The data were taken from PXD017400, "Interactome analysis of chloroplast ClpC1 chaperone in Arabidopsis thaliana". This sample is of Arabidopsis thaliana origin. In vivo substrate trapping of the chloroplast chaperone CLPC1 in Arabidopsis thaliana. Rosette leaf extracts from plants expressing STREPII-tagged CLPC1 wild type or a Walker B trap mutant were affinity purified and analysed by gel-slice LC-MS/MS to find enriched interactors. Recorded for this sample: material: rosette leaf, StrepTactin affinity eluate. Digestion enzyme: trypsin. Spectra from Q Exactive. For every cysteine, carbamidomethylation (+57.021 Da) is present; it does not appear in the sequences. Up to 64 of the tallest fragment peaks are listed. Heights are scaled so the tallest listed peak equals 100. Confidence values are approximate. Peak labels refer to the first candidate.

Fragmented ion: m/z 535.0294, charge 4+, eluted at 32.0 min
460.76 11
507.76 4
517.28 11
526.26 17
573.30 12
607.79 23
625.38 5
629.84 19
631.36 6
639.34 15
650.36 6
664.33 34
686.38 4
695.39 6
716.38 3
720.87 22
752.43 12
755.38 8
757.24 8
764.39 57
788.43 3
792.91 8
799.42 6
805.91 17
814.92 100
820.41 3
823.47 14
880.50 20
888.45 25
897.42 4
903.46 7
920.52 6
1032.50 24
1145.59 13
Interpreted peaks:
| m/z | ion |
|---|---|
| 799.42 | y6 |
| 526.26 | y8 2+ +HD |
| 607.79 | y9 2+ +Y |
| 664.33 | y10 2+ +L |
| 720.87 | y11 2+ +L |
| 764.39 | y12 2+ +S |
| 814.92 | y13 2+ +T |
| 888.45 | y14 2+ +F |
| 897.42 | y7-NH3 |
| 805.91 | y13-H2O 2+ |
Top hit: TLFFTSLLYHDTTEHRR
Reliability: almost certain
Modified residues: none
Molecular formula: C97H145N27O28
Monoisotopic mass: 2136.0752 Da
Matched intensity: 57%
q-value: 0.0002
Source protein: Methylthioribose kinase (MTK, Q9C6D2)
Location: 150-166
Species: Arabidopsis thaliana
Measured neutral mass: 2136.088 Da